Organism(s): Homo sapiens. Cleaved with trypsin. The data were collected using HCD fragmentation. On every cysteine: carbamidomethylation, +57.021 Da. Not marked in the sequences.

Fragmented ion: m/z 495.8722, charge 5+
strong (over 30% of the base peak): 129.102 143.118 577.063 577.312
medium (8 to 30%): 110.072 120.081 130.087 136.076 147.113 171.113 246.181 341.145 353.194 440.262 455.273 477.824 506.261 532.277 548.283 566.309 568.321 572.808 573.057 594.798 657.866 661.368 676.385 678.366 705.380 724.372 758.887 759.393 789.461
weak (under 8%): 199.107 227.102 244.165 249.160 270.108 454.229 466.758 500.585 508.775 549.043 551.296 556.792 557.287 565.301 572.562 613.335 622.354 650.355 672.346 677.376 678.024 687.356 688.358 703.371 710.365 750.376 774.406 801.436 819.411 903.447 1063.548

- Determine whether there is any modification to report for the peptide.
  No modifications to list.

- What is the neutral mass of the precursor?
  2474.325 Da; that is (m/z − 1.00728) times 5.

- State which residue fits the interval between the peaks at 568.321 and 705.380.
  The match is histidine (H): gap 137.059, residue mass 137.059.

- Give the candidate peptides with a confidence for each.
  {"GIIYRDLKPENIMLNHQGHVK": "99%"}

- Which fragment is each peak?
  110.072	immonium H
129.102	y1-H2O
130.087	y1-NH3
136.076	immonium Y
143.118	a2
147.113	y1
171.113	b2
246.181	y2
341.145	int. PEN
353.194	y6^2
440.262	y4
454.229	int. PENI
466.758	y8^2
506.261	y13^3
532.277	y9^2
548.283	int. IYRD
551.296	y5-NH3
568.321	y5
650.355	b11^2
688.358	y6-NH3
705.380	y6
710.365	y12^2
750.376	y13-NH3^2
758.887	y13^2
759.393	y13^2 M+1
1063.548	y9

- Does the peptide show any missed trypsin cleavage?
  Missed cleavages: 1; C-terminal to R5.

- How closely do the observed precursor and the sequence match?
  Theoretical m/z 495.8716; mass error +1.2 ppm.